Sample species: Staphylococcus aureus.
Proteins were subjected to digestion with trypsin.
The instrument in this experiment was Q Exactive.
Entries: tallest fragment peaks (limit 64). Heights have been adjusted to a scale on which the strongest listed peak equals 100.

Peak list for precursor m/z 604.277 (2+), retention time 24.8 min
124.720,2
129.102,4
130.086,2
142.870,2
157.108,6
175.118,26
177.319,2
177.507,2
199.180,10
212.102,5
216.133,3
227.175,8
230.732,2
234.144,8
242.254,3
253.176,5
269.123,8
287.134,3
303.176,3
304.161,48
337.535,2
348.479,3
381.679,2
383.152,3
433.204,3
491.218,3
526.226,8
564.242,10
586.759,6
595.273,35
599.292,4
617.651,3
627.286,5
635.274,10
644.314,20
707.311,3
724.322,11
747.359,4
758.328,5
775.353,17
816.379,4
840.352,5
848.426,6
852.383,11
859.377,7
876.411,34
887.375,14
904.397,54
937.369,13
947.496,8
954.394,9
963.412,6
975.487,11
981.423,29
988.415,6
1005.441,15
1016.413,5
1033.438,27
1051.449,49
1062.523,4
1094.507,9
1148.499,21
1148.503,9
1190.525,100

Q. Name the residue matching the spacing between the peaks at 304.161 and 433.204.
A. Observed 129.043, residue mass 129.043, matched to glutamate (E).

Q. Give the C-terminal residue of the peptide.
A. It is arginine (R).

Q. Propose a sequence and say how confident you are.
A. RPNFEMEER - firm, 99%

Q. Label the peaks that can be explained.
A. 175.118 -> y1, 304.161 -> y2, 433.204 -> y3, 564.242 -> y4, 840.352 -> y6, 954.394 -> y7, 1051.449 -> y8, 526.226 -> y8(2+), 644.314 -> b5, 775.353 -> b6, 904.397 -> b7, 1033.438 -> b8, 157.108 -> y1-H2O, 287.134 -> y2-NH3, 937.369 -> y7-NH3, 627.286 -> b5-NH3, 758.328 -> b6-NH3, 887.375 -> b7-NH3, 1016.413 -> b8-NH3, 747.359 -> a6, 1005.441 -> a8, 595.273 -> p-H2O(2+), 212.102 -> PN internal

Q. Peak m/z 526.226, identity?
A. The ion observed at m/z 526.226 is y8(2+). It represents the last 8 residues (PNFEMEER), charge 2+.